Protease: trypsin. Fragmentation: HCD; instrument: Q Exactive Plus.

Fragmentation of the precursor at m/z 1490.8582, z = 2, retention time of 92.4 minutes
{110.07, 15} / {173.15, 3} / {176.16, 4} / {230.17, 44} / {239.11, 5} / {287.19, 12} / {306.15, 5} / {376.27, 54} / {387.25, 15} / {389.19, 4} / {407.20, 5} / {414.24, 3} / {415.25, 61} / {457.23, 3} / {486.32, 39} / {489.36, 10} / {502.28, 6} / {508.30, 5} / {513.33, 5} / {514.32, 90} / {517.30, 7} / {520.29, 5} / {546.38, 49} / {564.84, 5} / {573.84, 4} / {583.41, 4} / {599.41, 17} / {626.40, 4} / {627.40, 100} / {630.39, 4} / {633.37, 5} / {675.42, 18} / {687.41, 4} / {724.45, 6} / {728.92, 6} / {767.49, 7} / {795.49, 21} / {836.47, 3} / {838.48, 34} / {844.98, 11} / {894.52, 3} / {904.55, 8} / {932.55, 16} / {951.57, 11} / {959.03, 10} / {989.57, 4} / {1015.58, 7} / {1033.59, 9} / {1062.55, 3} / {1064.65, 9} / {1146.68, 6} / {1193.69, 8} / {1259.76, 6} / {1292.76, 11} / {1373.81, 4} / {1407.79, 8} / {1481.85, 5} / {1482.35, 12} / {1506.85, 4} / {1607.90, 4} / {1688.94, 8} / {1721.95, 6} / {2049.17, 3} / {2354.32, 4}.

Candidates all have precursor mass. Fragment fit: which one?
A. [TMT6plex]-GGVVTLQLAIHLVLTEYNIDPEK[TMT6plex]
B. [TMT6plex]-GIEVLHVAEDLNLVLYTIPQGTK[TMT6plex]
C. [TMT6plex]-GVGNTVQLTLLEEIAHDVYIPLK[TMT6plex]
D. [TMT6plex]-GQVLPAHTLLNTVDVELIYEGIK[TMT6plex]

Option: D; peptide: [TMT6plex]-GQVLPAHTLLNTVDVELIYEGIK[TMT6plex]. Matched b and y ions stand at 2 for A, 2 for B, 3 for C and 32 for D.

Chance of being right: 0.99
Fragment annotation: y1 +K[TMT6plex] = 376.27; y2 +I = 489.36; y3 +G = 546.38; y4 +E = 675.42; y5 +Y = 838.48; y6 +I = 951.57; y7 +L = 1064.65; y8 +E = 1193.69; y9 +V = 1292.76; y10 +D = 1407.79; y11 +V = 1506.85; y12 +T = 1607.90; y13 +N = 1721.95; y16 +TLL = 2049.17; y19 +PAH = 2354.32; b1 +[TMT6plex]-G = 287.19; b2 +Q = 415.25; b3 +V = 514.32; b4 +L = 627.40; b5 +P = 724.45; b6 +A = 795.49; b7 +H = 932.55; b8 +T = 1033.59; b9 +L = 1146.68; b10 +L = 1259.76; b11 +N = 1373.81; b11 2+ = 687.41; b14 +TVD = 1688.94; b14 2+ = 844.98; b15 2+ +V = 894.52; b16 2+ +E = 959.03; b17 2+ +L = 1015.58; b12-H2O 2+ = 728.92; b14-NH3 2+ = 836.47; a2 = 387.25; a3 = 486.32; a4 = 599.41; a6 = 767.49; a7 = 904.55; precursor-H2O 2+ = 1481.85; precursor-NH3 2+ = 1482.35; int HT = 239.11; int PAH = 306.15; int PAHT = 407.20; int DVEL = 457.23; int PAHTL = 520.29; int PAHTLL = 633.37; Imm-H = 110.07; tag ion = 230.17